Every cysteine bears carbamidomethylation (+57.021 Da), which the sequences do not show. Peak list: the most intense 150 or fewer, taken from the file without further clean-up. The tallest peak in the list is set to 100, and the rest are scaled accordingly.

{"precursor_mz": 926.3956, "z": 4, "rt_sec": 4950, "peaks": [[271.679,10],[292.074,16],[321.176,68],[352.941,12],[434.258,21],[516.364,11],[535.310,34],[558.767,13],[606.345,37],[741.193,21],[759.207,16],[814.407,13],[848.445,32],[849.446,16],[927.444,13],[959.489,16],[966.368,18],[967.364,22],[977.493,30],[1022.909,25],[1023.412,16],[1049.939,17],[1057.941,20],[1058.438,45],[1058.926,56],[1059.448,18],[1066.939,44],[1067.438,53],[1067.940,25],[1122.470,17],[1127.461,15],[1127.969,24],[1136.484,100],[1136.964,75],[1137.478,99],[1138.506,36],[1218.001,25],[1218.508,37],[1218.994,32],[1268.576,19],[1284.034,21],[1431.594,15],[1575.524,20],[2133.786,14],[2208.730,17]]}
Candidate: ECCHGDLLECADDRAELAK(fo)YMCENQATISSK [40%]
Interpreted peaks: 321.176 is y(3) | 434.258 is y(4) | 535.310 is y(5) | 606.345 is y(6) | 848.445 is y(8) | 977.493 is y(9) | 1268.576 is y(11) | 1431.594 is y(12) | 1138.506 is y(29)^3 | 759.207 is b(6) | 1575.524 is b(13) | 966.368 is b(16)^2 | 1022.909 is b(17)^2 | 1058.438 is b(18)^2 | 1136.484 is b(19)^2 | 1218.001 is b(20)^2 | 959.489 is y(9)-H2O | 741.193 is b(6)-H2O | 967.364 is b(8)-H2O | 1127.461 is b(19)-H2O^2 | 1127.969 is b(19)-NH3^2 | 849.446 is y(8)+i | 1023.412 is b(17)^2+i | 1218.508 is b(20)^2+i

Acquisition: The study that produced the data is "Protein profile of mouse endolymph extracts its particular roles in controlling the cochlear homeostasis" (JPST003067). This sample is of Mus musculus origin. The sample: strain: C57BL/6J. The enzyme used for digestion was trypsin. Instrument = Q Exactive.